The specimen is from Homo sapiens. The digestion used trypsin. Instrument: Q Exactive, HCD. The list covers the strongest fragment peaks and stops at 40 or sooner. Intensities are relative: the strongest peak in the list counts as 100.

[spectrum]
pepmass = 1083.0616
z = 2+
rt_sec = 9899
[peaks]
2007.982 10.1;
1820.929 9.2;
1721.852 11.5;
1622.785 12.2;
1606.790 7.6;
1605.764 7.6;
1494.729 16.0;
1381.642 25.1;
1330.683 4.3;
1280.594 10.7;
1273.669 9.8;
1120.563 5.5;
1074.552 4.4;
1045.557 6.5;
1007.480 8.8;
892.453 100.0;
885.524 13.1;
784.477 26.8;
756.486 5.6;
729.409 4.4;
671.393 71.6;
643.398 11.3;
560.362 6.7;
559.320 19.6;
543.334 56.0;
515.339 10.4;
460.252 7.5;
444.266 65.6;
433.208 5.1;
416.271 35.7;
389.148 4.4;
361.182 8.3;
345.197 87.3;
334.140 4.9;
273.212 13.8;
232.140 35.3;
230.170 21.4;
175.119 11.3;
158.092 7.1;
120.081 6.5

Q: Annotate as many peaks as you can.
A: y1 +R 175.119; y2 +G 232.140; y3 +E 361.182; y4 +V 460.252; y5 +V 559.320; y8 +GFE 892.453; y9 +D 1007.480; y10 +L 1120.563; y11 +C[Carbamidomethyl] 1280.594; y12 +T 1381.642; y13 +I 1494.729; y14 +Q 1622.785; y15 +V 1721.852; y16 +V 1820.929; b1 +[TMT6plex]-D 345.197; b2 +V 444.266; b3 +V 543.334; b4 +Q 671.393; b5 +I 784.477; b6 +T 885.524; b7 +C[Carbamidomethyl] 1045.557; b9 +LD 1273.669; b10 +G 1330.683; b12 +FE 1606.790; y1-NH3 158.092; y14-NH3 1605.764; a2 416.271; a3 515.339; a4 643.398; a5 756.486; precursor-NH3++ 1074.552; internal-GFE 334.140; internal-C[Carbamidomethyl]LD 389.148; internal-LDGF 433.208; imm F 120.081; intact tag 230.170

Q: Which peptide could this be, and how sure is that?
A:
1. [TMT6plex]-DVVQITC[Carbamidomethyl]LDGFEVVEGR, very strong, 99%

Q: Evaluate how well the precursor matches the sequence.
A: m/z calculated: 1083.0591. Resulting error: +2.3 ppm.

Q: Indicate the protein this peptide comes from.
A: Complement C1s subcomponent (C1S, P09871), residues 315 to 331.

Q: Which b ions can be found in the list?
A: b1, b2, b3, b4, b5, b6, b7, b9, b10 and b12.

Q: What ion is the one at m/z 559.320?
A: Ion: y5. m/z: 559.320. Corresponds to the last 5 residues (VVEGR), charge 1+.